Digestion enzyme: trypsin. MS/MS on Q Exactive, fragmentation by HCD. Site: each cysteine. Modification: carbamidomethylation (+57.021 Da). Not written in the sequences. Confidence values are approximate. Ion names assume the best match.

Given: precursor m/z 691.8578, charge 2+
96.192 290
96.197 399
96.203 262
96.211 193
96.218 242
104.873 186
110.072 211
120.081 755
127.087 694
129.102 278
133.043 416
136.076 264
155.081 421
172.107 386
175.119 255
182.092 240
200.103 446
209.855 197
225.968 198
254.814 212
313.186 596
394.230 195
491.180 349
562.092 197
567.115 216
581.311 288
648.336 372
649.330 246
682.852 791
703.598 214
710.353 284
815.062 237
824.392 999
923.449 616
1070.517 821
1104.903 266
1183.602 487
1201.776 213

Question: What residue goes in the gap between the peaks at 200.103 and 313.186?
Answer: Delta = 113.083; match: leucine or isoleucine (L/I) (residue mass 113.084).

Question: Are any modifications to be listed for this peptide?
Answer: No, none.

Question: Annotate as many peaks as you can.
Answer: 175.119 -> y1+ +R, 581.311 -> y5+, 710.353 -> y6+ +E, 824.392 -> y7+ +N, 923.449 -> y8+ +V, 1070.517 -> y9+ +F, 1183.602 -> y10+ +L, 200.103 -> b2+ +QA, 313.186 -> b3+ +L, 182.092 -> b2-H2O+, 172.107 -> a2+, 682.852 -> prec-H2O++, 120.081 -> imm(F)

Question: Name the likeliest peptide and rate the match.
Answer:
1. QALFVNEGFTTR 99%